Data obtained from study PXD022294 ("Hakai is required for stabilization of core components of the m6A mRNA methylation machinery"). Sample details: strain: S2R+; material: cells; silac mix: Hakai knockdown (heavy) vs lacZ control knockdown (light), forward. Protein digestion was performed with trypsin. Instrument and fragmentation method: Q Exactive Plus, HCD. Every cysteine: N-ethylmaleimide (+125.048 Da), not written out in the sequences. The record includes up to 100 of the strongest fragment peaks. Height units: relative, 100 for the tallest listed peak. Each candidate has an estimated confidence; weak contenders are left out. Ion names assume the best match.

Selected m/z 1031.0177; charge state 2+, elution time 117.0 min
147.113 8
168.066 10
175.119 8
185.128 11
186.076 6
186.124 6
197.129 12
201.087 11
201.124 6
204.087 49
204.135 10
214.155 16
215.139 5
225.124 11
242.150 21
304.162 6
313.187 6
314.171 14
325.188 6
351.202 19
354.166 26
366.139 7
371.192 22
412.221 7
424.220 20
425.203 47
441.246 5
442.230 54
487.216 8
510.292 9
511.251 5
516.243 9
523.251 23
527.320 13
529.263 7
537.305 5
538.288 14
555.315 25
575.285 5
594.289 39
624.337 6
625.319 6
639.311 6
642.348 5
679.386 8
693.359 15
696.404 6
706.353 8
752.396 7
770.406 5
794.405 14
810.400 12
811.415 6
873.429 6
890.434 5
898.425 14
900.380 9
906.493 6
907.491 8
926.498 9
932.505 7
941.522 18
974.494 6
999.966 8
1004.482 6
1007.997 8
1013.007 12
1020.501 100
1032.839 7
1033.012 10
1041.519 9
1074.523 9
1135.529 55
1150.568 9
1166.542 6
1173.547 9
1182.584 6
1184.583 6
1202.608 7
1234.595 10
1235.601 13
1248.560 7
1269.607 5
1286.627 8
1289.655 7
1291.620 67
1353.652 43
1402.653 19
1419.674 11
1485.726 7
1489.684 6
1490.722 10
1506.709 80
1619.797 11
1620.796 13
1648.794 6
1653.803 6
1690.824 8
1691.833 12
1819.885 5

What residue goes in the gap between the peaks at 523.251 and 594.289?
For a gap of 71.038, the match is alanine (A), with residue mass 71.037.

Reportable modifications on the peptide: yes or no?
Yes, the peptide carries deamidation on Q12.

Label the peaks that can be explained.
147.113,y1
185.128,int. AI
186.124,y2-H2O
201.087,int. EA
201.124,int. IS
204.135,y2
214.155,a2
225.124,b2-NH3
242.150,b2
314.171,int. LEA
351.202,y3
354.166,b3-NH3
371.192,b3
424.220,b4-H2O
425.203,b4-NH3
442.230,b4
523.251,y5
527.320,a5
537.305,b5-H2O
538.288,b5-NH3
555.315,b5
594.289,y6
624.337,b6-H2O
625.319,b6-NH3
642.348,b6
693.359,y7
752.396,b7-H2O
770.406,b7
794.405,y8
810.400,y16 2+
926.498,b9
1020.501,y10
1041.519,b10
1135.529,y11
1234.595,y12
1235.601,y12 M+1
1291.620,y13
1402.653,y14-NH3
1419.674,y14
1489.684,y15-NH3
1506.709,y15
1619.797,y16
1620.796,y16 M+1
1690.824,y17
1691.833,y17 M+1
1819.885,y18

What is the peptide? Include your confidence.
QLEAISQGVDPQ(deam)TVAGDFGK 0.98

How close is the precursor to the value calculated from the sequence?
Compared with the calculated m/z (1031.0104), the error amounts to +7.1 ppm.

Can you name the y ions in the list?
y1, y2, y3, y5, y6, y7, y8, y10, y11, y12, y13, y14, y15, y16, y17 and y18.

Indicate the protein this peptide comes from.
Eukaryotic translation initiation factor 3 subunit L (eIF3l, Q9VTU4), residues 214 to 233.

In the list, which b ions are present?
b2, b3, b4, b5, b6, b7, b9 and b10.